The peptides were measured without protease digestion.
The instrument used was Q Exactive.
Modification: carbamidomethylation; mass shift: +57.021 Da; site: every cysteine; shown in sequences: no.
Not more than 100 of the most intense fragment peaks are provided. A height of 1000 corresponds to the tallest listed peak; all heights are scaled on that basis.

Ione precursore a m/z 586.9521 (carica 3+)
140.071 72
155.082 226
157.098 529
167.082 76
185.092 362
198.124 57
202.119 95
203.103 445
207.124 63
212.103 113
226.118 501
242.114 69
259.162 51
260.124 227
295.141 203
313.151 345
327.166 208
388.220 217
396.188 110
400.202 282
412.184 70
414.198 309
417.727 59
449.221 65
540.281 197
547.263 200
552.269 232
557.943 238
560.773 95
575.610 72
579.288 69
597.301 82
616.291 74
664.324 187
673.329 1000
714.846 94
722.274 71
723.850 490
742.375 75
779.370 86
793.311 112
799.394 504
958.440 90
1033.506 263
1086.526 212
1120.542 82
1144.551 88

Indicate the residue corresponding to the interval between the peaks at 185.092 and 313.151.
Gap of 128.059 observed, consistent with residue mass 128.059 for glutamine (Q).

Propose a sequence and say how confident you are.
SPQTPQSPHPNAEKGPS [0.99]

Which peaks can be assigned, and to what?
203.103 y2
260.124 y3
388.220 y4
799.394 y8
400.202 y8++
1033.506 y10
1120.542 y11
560.773 y11++
673.329 y13++
723.850 y14++
557.943 y16+++
185.092 b2
313.151 b3
414.198 b4
242.114 y3-H2O
616.291 y12-NH3++
664.324 y13-H2O++
714.846 y14-H2O++
779.370 y15-NH3++
167.082 b2-H2O
295.141 b3-H2O
396.188 b4-H2O
157.098 a2
155.082 int. GP
198.124 int. PQ-CO
212.103 int. PN
226.118 int. PQ
327.166 int. PQT
412.184 int. PNAE
540.281 int. PNAEK
547.263 int. PQSPH
597.301 int. PNAEKG